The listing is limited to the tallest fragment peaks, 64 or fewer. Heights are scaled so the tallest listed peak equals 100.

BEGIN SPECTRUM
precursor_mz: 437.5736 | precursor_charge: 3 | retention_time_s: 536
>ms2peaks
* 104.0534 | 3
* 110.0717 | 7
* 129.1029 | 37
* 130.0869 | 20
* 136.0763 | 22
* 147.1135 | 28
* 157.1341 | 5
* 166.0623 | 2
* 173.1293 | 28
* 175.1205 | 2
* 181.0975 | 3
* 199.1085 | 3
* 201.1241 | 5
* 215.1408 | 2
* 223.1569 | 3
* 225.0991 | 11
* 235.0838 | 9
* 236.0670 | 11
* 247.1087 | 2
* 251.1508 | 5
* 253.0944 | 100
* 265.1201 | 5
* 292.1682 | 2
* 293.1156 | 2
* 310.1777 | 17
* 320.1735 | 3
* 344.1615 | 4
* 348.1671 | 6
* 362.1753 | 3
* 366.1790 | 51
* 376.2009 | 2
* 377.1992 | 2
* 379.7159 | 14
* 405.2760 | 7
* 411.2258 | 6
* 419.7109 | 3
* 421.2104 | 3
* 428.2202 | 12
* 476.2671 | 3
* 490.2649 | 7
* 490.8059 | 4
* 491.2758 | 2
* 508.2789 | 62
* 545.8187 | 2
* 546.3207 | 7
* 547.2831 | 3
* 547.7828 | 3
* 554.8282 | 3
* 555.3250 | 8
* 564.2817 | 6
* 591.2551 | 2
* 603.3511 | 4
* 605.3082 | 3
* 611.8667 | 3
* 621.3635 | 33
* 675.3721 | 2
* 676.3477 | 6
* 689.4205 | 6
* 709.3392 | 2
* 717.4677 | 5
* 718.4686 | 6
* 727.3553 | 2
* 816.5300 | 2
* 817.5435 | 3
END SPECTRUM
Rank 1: AKQGHLAEVMAR
Conf.: probable, 90%
Next best: none
Chemical formula: C55H95N19O16S
Calculated mass: 1309.6925 Da
Error: +4.9 ppm
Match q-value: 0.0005
From protein: FAD-dependent pyridine nucleotide-disulfide oxidoreductase (DEACI_1029, A0A8S0XAV8)
Protein positions: 299-310
Stretches of unproven order: A1-L6, M10-A11
Interpreted peaks: Imm-M 104.0534; Imm-H 110.0717; y1 175.1205; y3 377.1992; y4 476.2671; y10-H2O(2+) 547.2831; y10-NH3(2+) 547.7828; y5 605.3082; y6 676.3477
Probably mixed in: DHIPTYK [z=2] - y1 147.1135; b2 253.0944; y2 310.1777; b3 366.1790; y3 411.2258; y4 508.2789; b5 564.2817; y5 621.3635

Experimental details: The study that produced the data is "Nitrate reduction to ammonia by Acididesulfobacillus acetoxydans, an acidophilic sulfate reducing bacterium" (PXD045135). The sample derives from Acididesulfobacillus acetoxydans. Experimental condition: strain: DSM 29876; material: cells; medium: anoxic basal medium with glycerol and yeast extract; time: mid-exponential phase; treatment: sulfate as electron acceptor (20 mM sulfate). Protease: trypsin. MS/MS on Orbitrap Exploris 480, fragmentation by HCD.